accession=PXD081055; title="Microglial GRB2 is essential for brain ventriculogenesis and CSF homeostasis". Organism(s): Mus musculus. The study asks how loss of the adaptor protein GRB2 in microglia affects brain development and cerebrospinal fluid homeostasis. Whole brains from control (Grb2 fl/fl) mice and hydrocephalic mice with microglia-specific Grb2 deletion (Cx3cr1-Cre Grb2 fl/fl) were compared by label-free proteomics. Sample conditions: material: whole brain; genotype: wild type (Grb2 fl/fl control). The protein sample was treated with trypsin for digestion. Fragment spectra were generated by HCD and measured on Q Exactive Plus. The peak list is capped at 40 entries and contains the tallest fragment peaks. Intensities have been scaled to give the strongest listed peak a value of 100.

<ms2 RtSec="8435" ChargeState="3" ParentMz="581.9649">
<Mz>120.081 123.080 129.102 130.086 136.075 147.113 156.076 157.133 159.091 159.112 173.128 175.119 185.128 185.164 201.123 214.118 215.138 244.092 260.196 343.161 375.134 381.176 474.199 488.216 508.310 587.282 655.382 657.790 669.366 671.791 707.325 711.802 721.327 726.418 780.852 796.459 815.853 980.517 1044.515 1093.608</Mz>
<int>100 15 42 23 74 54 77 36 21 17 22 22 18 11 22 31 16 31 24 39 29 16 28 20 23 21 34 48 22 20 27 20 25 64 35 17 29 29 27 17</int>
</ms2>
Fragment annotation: 147.113: y1 +K | 260.196: y2 +L | 508.310: y4 +TF | 655.382: y5 +F | 726.418: y6 +A | 1044.515: y10 | 214.118: b2 +VN | 343.161: b3 +E | 474.199: b4 +M | 587.282: b5 +I | 129.102: y1-H2O | 130.086: y1-NH3 | 980.517: y10-CH4SO | 1093.608: y11-CH4SO | 375.134: NEM internal | 488.216: NEMI internal | 120.081: imm F
Interpretation: VNEMIIGGGM[Oxidation]AFTFLK, probability 99%
Mods: oxidation on M10
Matched intensity: 49%
Protein match: Phosphoglycerate kinase 1 (Pgk1, P09411)
Location: 231-246
Observed mass: 1742.873 Da
Order taken from the database: V1-N2, G7-M10, T13-F14